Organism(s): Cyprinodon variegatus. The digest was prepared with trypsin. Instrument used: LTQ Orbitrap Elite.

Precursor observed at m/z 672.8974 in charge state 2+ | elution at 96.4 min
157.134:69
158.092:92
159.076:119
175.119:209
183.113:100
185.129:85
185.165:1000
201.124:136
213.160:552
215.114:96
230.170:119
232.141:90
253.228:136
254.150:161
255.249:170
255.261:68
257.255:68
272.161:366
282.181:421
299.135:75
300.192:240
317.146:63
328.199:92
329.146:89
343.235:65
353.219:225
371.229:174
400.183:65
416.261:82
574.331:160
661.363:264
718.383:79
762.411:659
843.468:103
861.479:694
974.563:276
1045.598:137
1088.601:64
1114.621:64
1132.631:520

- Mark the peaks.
  internal-AI-CO 157.134; y1-NH3+ 158.092; internal-SA 159.076; y1+ 175.119; internal-IS-H2O 183.113; internal-AI 185.129; a2+ 185.165; internal-IS 201.124; b2+ 213.160; y2-NH3+ 215.114; y2+ 232.141; internal-ISA-H2O 254.150; internal-ISA 272.161; b3-H2O+ 282.181; b3+ 300.192; internal-SGTA 317.146; y3-NH3+ 328.199; a4+ 343.235; b4-H2O+ 353.219; b4+ 371.229; y4+ 416.261; y6+ 574.331; y7+ 661.363; y8+ 762.411; y9-H2O+ 843.468; y9+ 861.479; y10+ 974.563; y11+ 1045.598; y12-H2O+ 1114.621; y12+ 1132.631

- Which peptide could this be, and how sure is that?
  VISAIVTSGTALGR (prob. 0.99)

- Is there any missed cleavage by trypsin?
  No.